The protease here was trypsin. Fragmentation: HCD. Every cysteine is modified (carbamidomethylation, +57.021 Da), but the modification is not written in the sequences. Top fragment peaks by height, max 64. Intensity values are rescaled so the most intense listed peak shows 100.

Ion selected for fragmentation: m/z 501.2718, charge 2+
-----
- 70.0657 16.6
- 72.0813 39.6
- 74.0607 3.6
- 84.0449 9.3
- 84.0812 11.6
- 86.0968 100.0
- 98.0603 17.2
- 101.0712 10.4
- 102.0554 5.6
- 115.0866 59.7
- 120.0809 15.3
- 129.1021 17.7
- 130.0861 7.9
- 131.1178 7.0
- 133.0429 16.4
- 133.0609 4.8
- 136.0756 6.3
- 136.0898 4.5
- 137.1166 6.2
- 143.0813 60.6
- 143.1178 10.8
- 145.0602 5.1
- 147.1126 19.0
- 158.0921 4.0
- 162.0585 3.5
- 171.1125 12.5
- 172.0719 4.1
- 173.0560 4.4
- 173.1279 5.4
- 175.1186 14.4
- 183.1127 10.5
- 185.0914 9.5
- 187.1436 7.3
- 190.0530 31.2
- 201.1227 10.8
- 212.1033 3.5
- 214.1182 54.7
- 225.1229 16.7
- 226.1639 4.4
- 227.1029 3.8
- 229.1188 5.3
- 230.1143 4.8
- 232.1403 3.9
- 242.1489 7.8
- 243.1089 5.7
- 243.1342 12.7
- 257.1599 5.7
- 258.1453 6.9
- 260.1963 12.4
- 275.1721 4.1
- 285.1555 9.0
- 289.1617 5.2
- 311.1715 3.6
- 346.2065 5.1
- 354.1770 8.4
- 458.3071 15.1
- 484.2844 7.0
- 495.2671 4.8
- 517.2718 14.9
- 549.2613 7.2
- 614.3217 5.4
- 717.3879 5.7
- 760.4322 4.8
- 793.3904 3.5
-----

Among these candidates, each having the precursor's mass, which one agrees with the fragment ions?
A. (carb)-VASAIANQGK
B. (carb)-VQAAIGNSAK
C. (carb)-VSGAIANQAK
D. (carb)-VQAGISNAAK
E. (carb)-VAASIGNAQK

The answer is E. b and y ions that find a matching peak: 4 for A, 2 for B, 4 for C, 2 for D and 8 for E.

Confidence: near certain
Peak labels: 147.1126 = y1 +K; 275.1721 = y2 +Q; 346.2065 = y3 +A; 517.2718 = y5 +GN; 717.3879 = y7 +SI; 143.0813 = b1 +(carb)-V; 214.1182 = b2 +A; 285.1555 = b3 +A; 129.1021 = y1-H2O; 130.0861 = y1-NH3; 258.1453 = y2-NH3; 354.1770 = b4-H2O; 115.0866 = a1; 257.1599 = a3; 143.1178 = internal IG-CO; 171.1125 = internal IG; 172.0719 = internal GN; 173.1279 = internal SI-CO; 183.1127 = internal SI-H2O; 201.1227 = internal SI; 212.1033 = internal AAS-H2O; 230.1143 = internal AAS; 243.1089 = internal GNA; 72.0813 = Imm-V; 84.0449 = Imm-Q-NH3; 84.0812 = Imm-K-NH3; 86.0968 = Imm-L/I; 101.0712 = Imm-Q